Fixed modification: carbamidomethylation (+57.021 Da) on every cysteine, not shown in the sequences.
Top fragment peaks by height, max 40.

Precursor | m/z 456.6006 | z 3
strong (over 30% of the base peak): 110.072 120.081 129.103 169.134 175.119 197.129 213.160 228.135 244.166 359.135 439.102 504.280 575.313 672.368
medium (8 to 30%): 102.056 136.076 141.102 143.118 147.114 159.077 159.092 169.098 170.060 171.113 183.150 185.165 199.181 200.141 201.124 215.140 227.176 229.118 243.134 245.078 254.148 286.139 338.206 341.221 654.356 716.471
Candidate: EIILNLPATVER
Match probability: 90%
Modifications: none
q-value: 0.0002
Protein match: 2-isopropylmalate synthase (leuA3, A0ABY3Z7C7)
Measured neutral mass: 1366.780 Da
Order not fixed by the main ion series: E1-I2, I3-L6, T9-E11
Labelled peaks:
* 175.119 = y1 +R
* 504.280 = y4 +TVE
* 575.313 = y5 +A
* 672.368 = y6 +P
* 243.134 = b2 +EI
* 654.356 = y6-H2O
* 338.206 = b3-H2O
* 102.056 = a1
* 215.140 = a2
* 341.221 = internal ILN

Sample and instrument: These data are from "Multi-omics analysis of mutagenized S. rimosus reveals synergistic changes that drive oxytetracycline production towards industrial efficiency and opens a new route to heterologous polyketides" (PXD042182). Source organism: Streptomyces rimosus subsp. rimosus. Conditions of this sample: material: cells. Digestion protease: trypsin. Measurements were performed with Q Exactive HF as the instrument. The software merged each recognised isotope cluster into one peak at charge 1.